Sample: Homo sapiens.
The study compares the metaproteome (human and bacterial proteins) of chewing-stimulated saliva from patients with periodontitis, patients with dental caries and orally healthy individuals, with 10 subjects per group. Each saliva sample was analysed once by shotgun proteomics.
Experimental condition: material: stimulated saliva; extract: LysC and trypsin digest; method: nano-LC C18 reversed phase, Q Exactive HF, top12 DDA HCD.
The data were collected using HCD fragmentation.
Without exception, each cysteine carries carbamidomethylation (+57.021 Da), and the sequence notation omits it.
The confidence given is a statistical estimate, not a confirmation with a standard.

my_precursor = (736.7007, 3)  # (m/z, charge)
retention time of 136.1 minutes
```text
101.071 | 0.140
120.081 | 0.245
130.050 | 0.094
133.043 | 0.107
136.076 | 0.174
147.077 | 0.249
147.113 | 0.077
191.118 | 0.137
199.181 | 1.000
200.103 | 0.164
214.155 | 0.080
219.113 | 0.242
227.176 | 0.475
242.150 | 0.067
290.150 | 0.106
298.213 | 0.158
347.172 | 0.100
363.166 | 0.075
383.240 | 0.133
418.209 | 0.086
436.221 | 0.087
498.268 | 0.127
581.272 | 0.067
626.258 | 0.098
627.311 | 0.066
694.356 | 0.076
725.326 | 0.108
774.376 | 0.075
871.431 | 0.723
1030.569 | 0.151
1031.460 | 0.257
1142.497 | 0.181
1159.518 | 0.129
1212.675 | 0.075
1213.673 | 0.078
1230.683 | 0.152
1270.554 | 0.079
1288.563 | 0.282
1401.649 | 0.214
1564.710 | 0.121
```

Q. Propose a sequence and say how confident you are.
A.
1) LIAFAQYLQ[+0.9840]QCPFEDHVK [98%]

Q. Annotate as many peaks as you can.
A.
147.113  y1
383.240  y3
498.268  y4
627.311  y5
774.376  y6
871.431  y7
436.221  y7^2
1031.460  y8
1159.518  y9
1288.563  y10
1401.649  y11
1564.710  y12
227.176  b2
298.213  b3
1142.497  y9-NH3
1270.554  y10-H2O
199.181  a2
191.118  int(AF-CO)
200.103  int(AQ)
219.113  int(AF)
290.150  int(AFA)
347.172  int(FAQ)
363.166  int(AQY)
418.209  int(AFAQ)
626.258  int(PFEDH)
725.326  int(PFEDHV)
101.071  immonium Q
120.081  immonium F
133.043  immonium C(cam)
136.076  immonium Y

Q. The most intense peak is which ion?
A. Ion a2 is the peak at m/z 199.181: the first 2 residues (LI), charge 1+, minus CO.

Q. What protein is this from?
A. Albumin (ALB, P02768), residues 48 to 65.

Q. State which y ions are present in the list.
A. y1, y3, y4, y5, y6, y7, y8, y9, y10, y11 and y12.